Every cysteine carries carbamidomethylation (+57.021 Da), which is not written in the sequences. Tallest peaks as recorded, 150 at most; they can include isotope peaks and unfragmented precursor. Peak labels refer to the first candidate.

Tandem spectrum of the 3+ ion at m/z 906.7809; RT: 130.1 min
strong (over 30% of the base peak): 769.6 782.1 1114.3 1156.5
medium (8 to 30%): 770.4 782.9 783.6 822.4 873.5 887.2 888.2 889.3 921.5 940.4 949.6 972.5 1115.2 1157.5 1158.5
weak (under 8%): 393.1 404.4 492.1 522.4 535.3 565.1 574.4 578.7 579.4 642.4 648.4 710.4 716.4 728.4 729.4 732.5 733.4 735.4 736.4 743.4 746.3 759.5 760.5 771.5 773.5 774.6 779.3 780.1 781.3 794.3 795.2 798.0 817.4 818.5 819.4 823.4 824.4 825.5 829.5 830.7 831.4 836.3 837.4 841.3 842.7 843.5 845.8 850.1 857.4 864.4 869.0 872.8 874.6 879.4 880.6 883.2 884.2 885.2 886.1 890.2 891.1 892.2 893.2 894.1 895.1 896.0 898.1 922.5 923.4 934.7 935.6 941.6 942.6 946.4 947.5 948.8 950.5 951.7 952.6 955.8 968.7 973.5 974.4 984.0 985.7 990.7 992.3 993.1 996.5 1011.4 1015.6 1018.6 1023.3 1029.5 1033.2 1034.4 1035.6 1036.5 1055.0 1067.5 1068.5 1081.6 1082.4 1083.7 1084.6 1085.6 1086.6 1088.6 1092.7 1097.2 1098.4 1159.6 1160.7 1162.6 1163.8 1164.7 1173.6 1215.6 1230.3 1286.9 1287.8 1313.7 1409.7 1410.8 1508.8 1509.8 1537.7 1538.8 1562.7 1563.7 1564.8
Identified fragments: y(4) (535.3) | y(5) (648.4) | y(6) (735.4) | y(7) (822.4) | y(8) (921.5) | y(10) (1162.6) | y(13) (1562.7) | y(13)^2+ (782.1) | y(15)^2+ (887.2) | b(6) (817.4) | b(7) (946.4) | b(9) (1156.5) | b(15)-NH3^2+ or b(15)-H2O^2+ (940.4) | y(6) isotope (736.4) | b(6) isotope (818.5) | y(7) isotope (823.4) | y(8) isotope (922.5) | b(9) isotope (1157.5) | y(13) isotope (1563.7)
What it could be:
* FHLQYQEPIPCE(+14.02)QLVSSLCDLK (prob. 85%)
Formula: C121H188N30O37S2
Calculated mass: 2717.3193 Da
Error: +0.6 ppm
Explained intensity: 32%
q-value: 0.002
Measured neutral mass: 2717.321 Da
Residues the ladder does not order: F1-Q6, P8-I9, P10-E12, Q13-L14, C19-K22

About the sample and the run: Sample from Magallana gigas. The sample: material: gill mitochondria; extract: phosphoprotein-enriched mitochondrial proteins. The proteins had been digested by trypsin. Which fragmentation method? CID. Fragment tolerance: 0.5 m/z.